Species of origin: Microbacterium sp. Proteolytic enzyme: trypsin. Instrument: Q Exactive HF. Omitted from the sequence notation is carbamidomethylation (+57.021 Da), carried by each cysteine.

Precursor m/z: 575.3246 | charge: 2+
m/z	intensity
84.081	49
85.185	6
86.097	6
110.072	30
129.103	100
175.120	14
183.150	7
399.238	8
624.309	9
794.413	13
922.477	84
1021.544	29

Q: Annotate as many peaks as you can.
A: imm K-NH3 at 84.081, y(1)+ at 175.120, y(5)+ at 624.309, y(7)+ at 794.413, y(9)+ at 922.477, y(10)+ at 1021.544

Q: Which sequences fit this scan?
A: KVGAAVFTSNR - confident, 99%